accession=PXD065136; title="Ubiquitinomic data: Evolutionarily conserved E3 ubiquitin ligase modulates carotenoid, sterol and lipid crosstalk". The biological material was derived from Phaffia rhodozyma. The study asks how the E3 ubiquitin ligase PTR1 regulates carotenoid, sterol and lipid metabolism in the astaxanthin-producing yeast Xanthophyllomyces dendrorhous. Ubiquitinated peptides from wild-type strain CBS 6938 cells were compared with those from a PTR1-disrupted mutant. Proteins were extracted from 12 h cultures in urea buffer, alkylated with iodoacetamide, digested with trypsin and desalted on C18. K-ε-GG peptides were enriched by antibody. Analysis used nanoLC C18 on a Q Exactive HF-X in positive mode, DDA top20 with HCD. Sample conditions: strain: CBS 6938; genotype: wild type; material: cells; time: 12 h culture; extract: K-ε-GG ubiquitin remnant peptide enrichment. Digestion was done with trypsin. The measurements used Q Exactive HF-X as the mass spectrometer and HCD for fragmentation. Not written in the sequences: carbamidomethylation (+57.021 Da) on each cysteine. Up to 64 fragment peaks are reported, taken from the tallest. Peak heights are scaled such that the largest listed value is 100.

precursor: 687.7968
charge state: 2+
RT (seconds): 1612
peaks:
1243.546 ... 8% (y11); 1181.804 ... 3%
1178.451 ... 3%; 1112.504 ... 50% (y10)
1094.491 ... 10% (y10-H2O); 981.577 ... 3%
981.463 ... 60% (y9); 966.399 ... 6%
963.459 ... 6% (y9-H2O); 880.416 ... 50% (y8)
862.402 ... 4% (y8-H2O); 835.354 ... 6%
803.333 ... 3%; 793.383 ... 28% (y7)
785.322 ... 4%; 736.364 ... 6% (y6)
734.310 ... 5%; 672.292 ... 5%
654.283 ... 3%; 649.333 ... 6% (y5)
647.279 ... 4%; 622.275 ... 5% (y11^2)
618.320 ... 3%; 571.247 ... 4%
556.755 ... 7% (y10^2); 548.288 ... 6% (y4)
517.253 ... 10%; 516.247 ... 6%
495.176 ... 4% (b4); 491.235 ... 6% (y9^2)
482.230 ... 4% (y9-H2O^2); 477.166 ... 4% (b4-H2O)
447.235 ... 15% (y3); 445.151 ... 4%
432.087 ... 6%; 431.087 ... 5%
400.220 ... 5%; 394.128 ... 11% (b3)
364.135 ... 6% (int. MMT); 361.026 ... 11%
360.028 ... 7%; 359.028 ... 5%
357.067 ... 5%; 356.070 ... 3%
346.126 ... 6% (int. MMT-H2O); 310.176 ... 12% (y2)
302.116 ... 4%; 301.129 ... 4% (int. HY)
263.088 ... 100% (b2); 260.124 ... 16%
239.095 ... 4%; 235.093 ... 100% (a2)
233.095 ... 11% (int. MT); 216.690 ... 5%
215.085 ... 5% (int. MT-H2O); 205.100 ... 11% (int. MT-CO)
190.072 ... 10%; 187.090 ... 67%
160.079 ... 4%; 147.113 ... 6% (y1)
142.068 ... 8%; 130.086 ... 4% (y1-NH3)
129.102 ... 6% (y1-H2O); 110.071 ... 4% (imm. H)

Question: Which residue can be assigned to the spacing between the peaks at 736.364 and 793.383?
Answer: The match is glycine (G): gap 57.019, residue mass 57.021.

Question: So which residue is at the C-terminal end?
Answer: Lysine (K).

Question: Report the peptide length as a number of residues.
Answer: It contains 12 residues.

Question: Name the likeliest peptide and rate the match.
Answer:
* MMMTSGSTTHYK, probability 99%